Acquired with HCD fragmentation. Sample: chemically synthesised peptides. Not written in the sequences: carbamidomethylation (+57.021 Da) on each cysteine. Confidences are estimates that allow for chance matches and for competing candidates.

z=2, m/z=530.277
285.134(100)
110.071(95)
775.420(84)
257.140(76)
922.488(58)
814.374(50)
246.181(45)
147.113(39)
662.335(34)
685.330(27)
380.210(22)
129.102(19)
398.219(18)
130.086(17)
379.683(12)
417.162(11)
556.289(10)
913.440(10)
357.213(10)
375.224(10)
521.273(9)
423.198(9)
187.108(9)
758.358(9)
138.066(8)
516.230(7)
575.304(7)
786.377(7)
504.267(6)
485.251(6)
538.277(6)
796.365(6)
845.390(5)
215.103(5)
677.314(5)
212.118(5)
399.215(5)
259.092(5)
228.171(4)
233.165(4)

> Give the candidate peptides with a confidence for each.
HFISAEEVK
How sure: 99%

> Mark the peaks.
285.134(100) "b2"
110.071(95) "imm(H)"
775.420(84) "y7"
257.140(76) "a2"
922.488(58) "y8"
814.374(50) "b7"
246.181(45) "y2"
147.113(39) "y1"
662.335(34) "y6"
685.330(27) "b6"
380.210(22) "b3-H2O"
129.102(19) "y1-H2O"
398.219(18) "b3"
130.086(17) "y1-NH3"
379.683(12) "?"
417.162(11) "int SAEE"
556.289(10) "b5"
913.440(10) "b8"
357.213(10) "y3-H2O"
375.224(10) "y3"
521.273(9) "p-H2O++"
423.198(9) "?"
187.108(9) "?"
758.358(9) "?"
138.066(8) "?"
516.230(7) "?"
575.304(7) "y5"
786.377(7) "a7"
504.267(6) "y4"
485.251(6) "b4"
538.277(6) "b5-H2O"
796.365(6) "b7-H2O"
845.390(5) "?"
215.103(5) "?"
677.314(5) "?"
212.118(5) "?"
399.215(5) "?"
259.092(5) "int EE"
228.171(4) "y2-H2O"
233.165(4) "?"